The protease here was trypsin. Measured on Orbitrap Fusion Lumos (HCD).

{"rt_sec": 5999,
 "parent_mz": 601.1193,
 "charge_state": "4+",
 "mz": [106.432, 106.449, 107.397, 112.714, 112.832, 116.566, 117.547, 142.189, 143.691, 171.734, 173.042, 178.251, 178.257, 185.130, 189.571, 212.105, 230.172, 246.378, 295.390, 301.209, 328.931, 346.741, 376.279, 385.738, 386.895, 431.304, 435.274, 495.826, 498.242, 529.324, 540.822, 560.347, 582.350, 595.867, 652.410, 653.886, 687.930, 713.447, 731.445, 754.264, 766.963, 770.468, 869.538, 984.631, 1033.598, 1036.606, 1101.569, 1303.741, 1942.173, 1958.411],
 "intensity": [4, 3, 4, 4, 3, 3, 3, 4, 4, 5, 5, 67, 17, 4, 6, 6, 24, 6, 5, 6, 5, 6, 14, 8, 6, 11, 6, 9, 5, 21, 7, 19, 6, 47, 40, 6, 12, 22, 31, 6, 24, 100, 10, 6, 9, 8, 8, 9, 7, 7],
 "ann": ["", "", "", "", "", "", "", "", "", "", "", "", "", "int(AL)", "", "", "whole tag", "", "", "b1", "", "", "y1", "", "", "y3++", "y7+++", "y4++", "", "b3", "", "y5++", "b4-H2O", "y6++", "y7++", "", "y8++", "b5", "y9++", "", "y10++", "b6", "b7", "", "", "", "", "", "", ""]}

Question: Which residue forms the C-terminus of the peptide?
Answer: K (lysine).

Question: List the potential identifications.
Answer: [TMT6plex]-AVEALGVASALAEEQK[TMT6plex]K[TMT6plex]
How sure: confident

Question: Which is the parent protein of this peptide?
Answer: Methylated-DNA--protein-cysteine methyltransferase (Dhaf_1333, B8G271), residues 50 to 66.